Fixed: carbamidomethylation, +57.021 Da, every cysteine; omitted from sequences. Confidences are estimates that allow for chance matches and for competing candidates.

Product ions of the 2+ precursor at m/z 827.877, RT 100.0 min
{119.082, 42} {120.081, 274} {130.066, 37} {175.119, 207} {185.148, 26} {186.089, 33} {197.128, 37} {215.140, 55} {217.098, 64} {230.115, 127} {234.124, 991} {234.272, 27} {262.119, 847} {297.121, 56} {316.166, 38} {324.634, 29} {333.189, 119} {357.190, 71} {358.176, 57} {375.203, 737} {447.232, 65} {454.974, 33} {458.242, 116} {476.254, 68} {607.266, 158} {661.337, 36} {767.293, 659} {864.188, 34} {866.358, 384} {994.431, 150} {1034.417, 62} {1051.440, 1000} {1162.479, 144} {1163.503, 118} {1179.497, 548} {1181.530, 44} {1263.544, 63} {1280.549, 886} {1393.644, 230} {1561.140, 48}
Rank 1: NFLTQGQVCCNGTR (confidence 0.99)
Chemical formula: C66H107N23O23S2; Monoisotopic mass: 1653.7352 Da; Bonds covered: 11 of 13; From protein: 4-trimethylaminobutyraldehyde dehydrogenase (ALDH9A1, P49189); Location: 280-293; Observed mass: 1653.739 Da; Residues the ladder does not order: N1-F2, G12-T13
Assignments: 1051.440 (y9) | 234.124 (a2) | 1280.549 (y11) | 262.119 (b2) | 375.203 (b3) | 767.293 (y6) | 1179.497 (y10) | 866.358 (y7) | 120.081 (F immonium) | 1393.644 (y12) | 175.119 (y1) | 607.266 (y5) | 994.431 (y8) | 1162.479 (y10-NH3) | 230.115 (int(TQ)) | 333.189 (y3) | 458.242 (b4-H2O) | 357.190 (b3-H2O) | 476.254 (b4) | 447.232 (y4) | 1263.544 (y11-NH3) | 1034.417 (y9-NH3) | 358.176 (b3-NH3) | 215.140 (int(LT)) | 316.166 (y3-NH3) | 197.128 (int(LT-H2O)) | 661.337 (b6) | 186.089 (int(QG))

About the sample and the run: The sample is from Homo sapiens. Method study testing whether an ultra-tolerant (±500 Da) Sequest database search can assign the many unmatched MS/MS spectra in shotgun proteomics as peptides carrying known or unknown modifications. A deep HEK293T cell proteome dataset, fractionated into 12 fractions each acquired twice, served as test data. Sample conditions: strain: HEK293T; material: cells; method: Q Exactive, data-dependent MS/MS. Acquired with HCD fragmentation.